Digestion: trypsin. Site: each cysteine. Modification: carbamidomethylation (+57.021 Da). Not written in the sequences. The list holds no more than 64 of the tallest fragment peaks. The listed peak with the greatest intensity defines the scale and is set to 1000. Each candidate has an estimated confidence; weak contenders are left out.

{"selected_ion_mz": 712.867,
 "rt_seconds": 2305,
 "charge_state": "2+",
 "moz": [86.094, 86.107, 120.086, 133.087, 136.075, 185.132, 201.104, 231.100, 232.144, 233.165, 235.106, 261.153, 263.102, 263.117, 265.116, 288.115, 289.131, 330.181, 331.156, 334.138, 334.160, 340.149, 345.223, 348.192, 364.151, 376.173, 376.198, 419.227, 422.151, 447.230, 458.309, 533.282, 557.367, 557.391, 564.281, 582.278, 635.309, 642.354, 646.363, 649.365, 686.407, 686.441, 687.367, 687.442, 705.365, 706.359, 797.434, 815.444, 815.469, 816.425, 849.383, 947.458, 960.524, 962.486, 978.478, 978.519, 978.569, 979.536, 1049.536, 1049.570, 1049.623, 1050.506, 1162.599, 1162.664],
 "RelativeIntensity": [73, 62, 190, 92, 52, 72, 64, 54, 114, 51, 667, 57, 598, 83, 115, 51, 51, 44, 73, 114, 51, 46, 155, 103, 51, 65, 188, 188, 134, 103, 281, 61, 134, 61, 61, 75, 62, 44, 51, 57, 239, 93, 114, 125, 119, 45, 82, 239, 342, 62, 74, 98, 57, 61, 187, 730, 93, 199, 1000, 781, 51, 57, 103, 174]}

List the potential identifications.
1. N(+0.98)FIAYEEVLLGR (probable, 95%)

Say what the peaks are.
- immonium L/I, 86.094
- immonium Y, 136.075
- y2, 232.144
- a2, 235.106
- b2, 263.102
- y3, 345.223
- a3, 348.192
- int. AYE, 364.151
- a4, 419.227
- b4, 447.230
- y4, 458.309
- y5, 557.367
- y11-H2O 2+, 646.363
- y6, 686.407
- y7, 815.469
- y8-H2O, 960.524
- y8, 978.519
- y9, 1049.570
- y10, 1162.664

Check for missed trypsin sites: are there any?
No missed sites.

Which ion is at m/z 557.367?
The peak at m/z 557.367 is y5: the last 5 residues (VLLGR), charge 1+.

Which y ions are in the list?
y2, y3, y4, y5, y6, y7, y8, y9 and y10.